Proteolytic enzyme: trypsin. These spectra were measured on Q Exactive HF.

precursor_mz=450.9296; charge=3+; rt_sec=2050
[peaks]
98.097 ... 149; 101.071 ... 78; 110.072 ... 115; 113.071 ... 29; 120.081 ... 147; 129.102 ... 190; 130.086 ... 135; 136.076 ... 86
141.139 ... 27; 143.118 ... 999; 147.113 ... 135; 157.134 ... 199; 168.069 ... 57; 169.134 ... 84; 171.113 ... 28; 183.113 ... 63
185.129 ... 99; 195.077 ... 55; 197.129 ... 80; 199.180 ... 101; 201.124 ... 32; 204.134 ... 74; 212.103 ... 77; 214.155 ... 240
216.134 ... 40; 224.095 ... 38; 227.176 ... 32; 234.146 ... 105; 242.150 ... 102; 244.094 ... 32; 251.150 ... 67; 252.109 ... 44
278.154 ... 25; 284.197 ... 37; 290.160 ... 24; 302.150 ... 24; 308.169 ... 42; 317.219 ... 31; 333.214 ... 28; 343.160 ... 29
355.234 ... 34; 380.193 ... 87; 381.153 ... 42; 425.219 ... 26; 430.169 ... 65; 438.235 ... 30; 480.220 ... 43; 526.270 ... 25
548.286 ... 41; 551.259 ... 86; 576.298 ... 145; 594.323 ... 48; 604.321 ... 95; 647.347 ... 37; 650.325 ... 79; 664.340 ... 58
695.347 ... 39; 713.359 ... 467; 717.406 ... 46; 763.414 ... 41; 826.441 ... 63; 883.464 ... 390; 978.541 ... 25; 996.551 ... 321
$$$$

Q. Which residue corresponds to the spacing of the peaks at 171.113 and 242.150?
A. The gap amounts to 71.037; the matching residue is alanine (A) at residue mass 71.037.

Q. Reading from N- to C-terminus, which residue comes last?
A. Lysine [K].

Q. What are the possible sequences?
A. (cam)-LAILGIHNEVSK, 90%

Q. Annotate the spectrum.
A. 143.118 -> a_1 | 713.359 -> y_6 | 883.464 -> y_8 | 996.551 -> y_9 | 214.155 -> a_2 | 157.134 -> internal AI-CO | 129.102 -> y_1-H2O | 576.298 -> y_5 | 130.086 -> y_1-NH3 | 147.113 -> y_1 | 110.072 -> imm. H | 234.146 -> y_2 | 242.150 -> b_2 | 199.180 -> internal IL-CO | 185.129 -> internal AI | 251.150 -> internal IH | 826.441 -> y_7 | 594.323 -> b_11-NH3++ | 252.109 -> internal HN | 480.220 -> internal HNEV | 308.169 -> internal GIH | 381.153 -> internal HNE | 216.134 -> y_2-H2O | 695.347 -> y_6-H2O | 284.197 -> internal ILG | 355.234 -> b_3 | 244.094 -> internal NE | 227.176 -> internal IL | 343.160 -> internal NEV | 333.214 -> y_3 | 171.113 -> b_1 | 978.541 -> y_9-H2O

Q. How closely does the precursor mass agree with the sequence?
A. m/z (calc) = 450.9295; error = +0.2 ppm.

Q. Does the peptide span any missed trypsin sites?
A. No.